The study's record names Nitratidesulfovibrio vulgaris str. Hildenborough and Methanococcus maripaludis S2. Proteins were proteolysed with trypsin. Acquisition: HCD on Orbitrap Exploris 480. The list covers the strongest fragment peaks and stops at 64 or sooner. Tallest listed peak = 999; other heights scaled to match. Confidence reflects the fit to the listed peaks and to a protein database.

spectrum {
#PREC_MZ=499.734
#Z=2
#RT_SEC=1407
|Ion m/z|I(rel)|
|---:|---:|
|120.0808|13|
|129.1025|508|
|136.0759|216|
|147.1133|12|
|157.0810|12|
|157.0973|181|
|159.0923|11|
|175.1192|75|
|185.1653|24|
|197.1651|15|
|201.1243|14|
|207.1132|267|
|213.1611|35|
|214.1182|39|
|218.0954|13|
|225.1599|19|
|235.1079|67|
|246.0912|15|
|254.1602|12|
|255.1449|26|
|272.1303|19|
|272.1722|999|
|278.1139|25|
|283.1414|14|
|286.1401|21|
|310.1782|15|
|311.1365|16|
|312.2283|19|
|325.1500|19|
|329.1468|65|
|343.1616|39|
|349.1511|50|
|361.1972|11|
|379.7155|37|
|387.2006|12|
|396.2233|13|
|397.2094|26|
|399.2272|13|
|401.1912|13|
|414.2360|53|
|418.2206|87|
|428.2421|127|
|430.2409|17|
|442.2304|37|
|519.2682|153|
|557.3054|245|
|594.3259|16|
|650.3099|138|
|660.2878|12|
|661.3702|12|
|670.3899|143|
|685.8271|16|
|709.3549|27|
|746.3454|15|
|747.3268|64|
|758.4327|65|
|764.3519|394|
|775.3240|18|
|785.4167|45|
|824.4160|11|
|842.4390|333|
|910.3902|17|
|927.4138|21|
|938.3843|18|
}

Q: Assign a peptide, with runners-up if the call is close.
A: AYNMTGWR
How sure: 99%

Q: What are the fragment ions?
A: 175.1192 is y1, 361.1972 is y2, 418.2206 is y3, 519.2682 is y4, 650.3099 is y5, 764.3519 is y6, 927.4138 is y7, 235.1079 is b2, 349.1511 is b3, 401.1912 is y3-NH3, 746.3454 is y6-H2O, 747.3268 is y6-NH3, 910.3902 is y7-NH3, 207.1132 is a2, 136.0759 is Y immonium, 159.0923 is W immonium
Likely interfering peptide: GVGDLGLDPR (2+, m/z 499.77): 157.0973 is b2, 214.1182 is b3, 272.1722 is y2, 329.1468 is b4, 387.2006 is y3, 442.2304 is b5, 557.3054 is y5, 670.3899 is y6, 785.4167 is y7, 824.4160 is b9, 842.4390 is y8